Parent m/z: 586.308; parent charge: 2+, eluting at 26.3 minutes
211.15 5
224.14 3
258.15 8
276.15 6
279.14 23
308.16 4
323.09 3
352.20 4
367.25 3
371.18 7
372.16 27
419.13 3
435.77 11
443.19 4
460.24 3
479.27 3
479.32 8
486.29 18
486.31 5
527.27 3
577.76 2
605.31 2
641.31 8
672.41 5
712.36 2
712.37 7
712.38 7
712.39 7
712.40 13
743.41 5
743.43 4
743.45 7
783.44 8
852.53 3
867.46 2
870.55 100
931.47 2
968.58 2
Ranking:
- QLM(ox)APEPLEK - confident, 99%
PTMs: oxidation on M3 | Formula: C51H86N12O17S | Calculated mass: 1170.5955 Da | Protein: Cytochrome c oxidase assembly protein COX19 (Cox19, Q8K0C8) | Protein positions: 66-75 | Residues whose order the peaks leave open: Q1-M3, P7-L8, E9-K10
Assignments: b3-NH3 372.16, y4 486.29, y7 783.44, y2-H2O 258.15, y6 712.39, b3-H2O 371.18, y2 276.15, b4-NH3 443.19, y5²⁺ 308.16, b2-H2O 224.14, b4 460.24

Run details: Source organism: Mus musculus. The sample: run type: fraction series; material: cardiac mitochondria; extract: SDS-PAGE in-gel tryptic digest. The peptides result from digestion with trypsin. Source instrument: TripleTOF 5600.